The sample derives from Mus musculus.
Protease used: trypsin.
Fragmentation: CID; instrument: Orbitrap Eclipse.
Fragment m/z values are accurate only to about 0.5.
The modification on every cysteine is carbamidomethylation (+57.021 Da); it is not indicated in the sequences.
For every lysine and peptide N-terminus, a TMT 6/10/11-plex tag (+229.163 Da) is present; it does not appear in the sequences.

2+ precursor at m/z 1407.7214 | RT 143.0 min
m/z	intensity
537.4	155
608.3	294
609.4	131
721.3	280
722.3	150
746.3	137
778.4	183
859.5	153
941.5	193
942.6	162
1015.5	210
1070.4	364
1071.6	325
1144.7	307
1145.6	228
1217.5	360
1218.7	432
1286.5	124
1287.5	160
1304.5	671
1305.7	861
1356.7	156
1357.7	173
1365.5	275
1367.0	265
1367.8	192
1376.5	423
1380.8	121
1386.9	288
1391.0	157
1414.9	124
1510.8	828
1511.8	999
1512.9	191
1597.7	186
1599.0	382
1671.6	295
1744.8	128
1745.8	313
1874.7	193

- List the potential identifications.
  1. CFAIGYEFSPGPDEGVIQLEK (very high, 99%)

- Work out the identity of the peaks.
  746.3 (y4) | 859.5 (y5) | 1015.5 (y7) | 1144.7 (y8) | 1356.7 (y10) | 1510.8 (y12) | 1597.7 (y13) | 1744.8 (y14) | 537.4 (b2) | 608.3 (b3) | 721.3 (b4) | 778.4 (b5) | 941.5 (b6) | 1070.4 (b7) | 1217.5 (b8) | 1304.5 (b9) | 1286.5 (b9-H2O) | 1287.5 (b9-NH3) | 609.4 (b3 iso1) | 722.3 (b4 iso1) | 1145.6 (y8 iso1)

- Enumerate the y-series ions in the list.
  y4, y5, y7, y8, y10, y12, y13 and y14.